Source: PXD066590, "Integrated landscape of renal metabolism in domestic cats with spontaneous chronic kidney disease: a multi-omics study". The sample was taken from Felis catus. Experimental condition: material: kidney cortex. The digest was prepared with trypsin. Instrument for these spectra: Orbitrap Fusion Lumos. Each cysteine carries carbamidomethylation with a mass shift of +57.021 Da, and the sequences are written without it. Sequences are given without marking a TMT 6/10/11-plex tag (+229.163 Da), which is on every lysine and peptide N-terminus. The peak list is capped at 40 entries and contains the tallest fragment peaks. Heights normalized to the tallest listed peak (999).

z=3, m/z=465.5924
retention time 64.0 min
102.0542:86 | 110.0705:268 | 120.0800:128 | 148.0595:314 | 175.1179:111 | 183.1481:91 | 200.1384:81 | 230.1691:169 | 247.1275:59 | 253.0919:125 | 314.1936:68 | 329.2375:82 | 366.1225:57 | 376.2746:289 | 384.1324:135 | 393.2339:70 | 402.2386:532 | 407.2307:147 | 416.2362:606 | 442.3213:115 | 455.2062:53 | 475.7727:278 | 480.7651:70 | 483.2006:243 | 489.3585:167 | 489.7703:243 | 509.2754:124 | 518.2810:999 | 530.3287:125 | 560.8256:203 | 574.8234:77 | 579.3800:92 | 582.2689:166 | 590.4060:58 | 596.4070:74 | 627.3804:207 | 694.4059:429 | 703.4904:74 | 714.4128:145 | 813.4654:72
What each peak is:
- b7^2+, 518.2810
- b5^2+, 416.2362
- b4, 694.4059
- y1, 148.0595
- Imm-H, 110.0705
- b6^2+, 489.7703
- cleaved tag, 230.1691
- b5-H2O^2+, 407.2307
- Imm-F, 120.0800
- HD internal, 253.0919
- b7-H2O^2+, 509.2754
- b2, 442.3213
- b3, 579.3800
- Imm-E, 102.0542
- b1, 329.2375
- b8^2+, 574.8234
- b6-H2O^2+, 480.7651
- y2, 247.1275
Possible identities:
1. VIHDHFGIVE | very high
Elemental formula: C62[13C]4H100N15[15N]O17
Calculated monoisotopic mass: 1393.7557 Da
Mass error: -0.2 ppm
Cleavages seen: 9 of 9
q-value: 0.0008
Measured neutral mass: 1393.755 Da
Specificity: one end was not made by the enzyme